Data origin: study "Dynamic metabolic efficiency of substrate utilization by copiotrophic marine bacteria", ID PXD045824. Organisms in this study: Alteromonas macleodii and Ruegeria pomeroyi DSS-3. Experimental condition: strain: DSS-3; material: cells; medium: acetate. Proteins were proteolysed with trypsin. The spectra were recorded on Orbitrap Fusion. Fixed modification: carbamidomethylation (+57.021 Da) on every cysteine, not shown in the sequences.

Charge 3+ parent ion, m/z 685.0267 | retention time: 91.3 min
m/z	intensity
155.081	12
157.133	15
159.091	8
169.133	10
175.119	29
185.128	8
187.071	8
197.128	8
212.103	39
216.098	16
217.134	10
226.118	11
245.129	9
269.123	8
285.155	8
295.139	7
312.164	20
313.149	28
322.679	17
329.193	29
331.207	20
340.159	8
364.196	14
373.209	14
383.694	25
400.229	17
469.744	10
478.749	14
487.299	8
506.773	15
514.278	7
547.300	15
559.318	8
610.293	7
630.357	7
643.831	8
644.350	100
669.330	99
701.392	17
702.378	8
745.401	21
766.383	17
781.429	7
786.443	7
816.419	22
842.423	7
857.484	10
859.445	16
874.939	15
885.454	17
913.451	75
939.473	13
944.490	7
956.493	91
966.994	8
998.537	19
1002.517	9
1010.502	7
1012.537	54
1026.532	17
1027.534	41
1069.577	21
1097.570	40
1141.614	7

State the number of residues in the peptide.
19 residues.

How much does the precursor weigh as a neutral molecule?
2052.058 Da. Working: subtract the proton mass 1.00728 from the m/z, then multiply by 3.

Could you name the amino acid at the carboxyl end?
Arginine, R.

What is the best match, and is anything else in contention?
RPVSNDPFIAPNTPFAPGR
Confidence: 99%
Lower-ranked matches: none close

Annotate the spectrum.
y6 = 644.350 | b6 = 669.330 | y9 = 956.493 | b8 = 913.451 | y10 = 1027.534 | b10 = 1097.570 | internal-PN = 212.103 | y3 = 329.193 | y1 = 175.119 | internal-PNT = 313.149 | b7²⁺ = 383.694 | y7 = 745.401 | a10 = 1069.577 | y3-NH3 = 312.164 | a9 = 998.537 | b7 = 766.383 | y6²⁺ = 322.679 | b9 = 1026.532 | y4 = 400.229 | a8 = 885.454 | y8 = 859.445 | internal-NT = 216.098 | internal-IA-CO = 157.133 | y5 = 547.300 | y7-H2O²⁺ = 364.196 | y9²⁺ = 478.749 | y9-NH3 = 939.473 | internal-PG = 155.081 | internal-APG = 226.118 | internal-PF-CO = 217.134 | y9-H2O²⁺ = 469.744 | internal-PV-CO = 169.133 | internal-PF = 245.129 | internal-PV = 197.128 | internal-IA = 185.128 | internal-PNT-H2O = 295.139 | y10-NH3 = 1010.502

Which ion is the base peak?
m/z 644.350 is labelled y6, which refers to the last 6 residues (PFAPGR), charge 1+.

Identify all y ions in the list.
y1, y3, y4, y5, y6, y7, y8, y9 and y10.